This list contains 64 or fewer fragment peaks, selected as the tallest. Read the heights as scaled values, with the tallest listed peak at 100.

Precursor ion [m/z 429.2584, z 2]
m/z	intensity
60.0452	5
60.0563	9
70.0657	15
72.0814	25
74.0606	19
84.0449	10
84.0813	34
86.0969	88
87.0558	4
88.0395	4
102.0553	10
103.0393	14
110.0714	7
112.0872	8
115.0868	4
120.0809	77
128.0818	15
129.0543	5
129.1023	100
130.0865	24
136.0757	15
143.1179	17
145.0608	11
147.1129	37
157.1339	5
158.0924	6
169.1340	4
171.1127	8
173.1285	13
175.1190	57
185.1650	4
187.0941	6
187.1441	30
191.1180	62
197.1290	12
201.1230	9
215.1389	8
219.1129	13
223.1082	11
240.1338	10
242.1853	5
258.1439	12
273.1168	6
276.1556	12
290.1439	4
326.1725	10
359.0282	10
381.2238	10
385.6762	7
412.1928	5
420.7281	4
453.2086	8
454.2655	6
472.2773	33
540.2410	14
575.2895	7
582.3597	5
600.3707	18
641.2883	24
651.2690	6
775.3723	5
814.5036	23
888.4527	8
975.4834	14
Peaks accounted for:
147.11,y1
276.16,y2
472.28,y4
600.37,y5
145.06,b1
258.14,b2
582.36,b5
129.10,y1-H2O
130.09,y1-NH3
454.27,y4-H2O
240.13,b2-H2O
326.17,internal-PVE
70.07,imm P
72.08,imm V
74.06,imm T
84.04,imm E-H2O
84.08,imm K-NH3
86.10,imm L/I
102.06,imm E
Possible sequences:
  (+43.01)-TLKPVEK - 80%
Precursor neutral mass: 856.502 Da

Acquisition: The study covers Chlamydomonas reinhardtii and Saccharomyces cerevisiae. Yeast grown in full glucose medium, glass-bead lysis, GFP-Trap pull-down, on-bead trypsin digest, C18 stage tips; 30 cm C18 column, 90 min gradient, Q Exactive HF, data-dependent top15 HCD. Sample conditions: material: cell lysate; medium: full medium with 2% glucose; extract: GFP-Trap co-immunoprecipitation, on-bead tryptic digest. Digestion: trypsin. The mass spectrometer used for acquisition was Q Exactive HF. Fragment peaks have been charge-reduced to 1+ wherever their charge could be determined.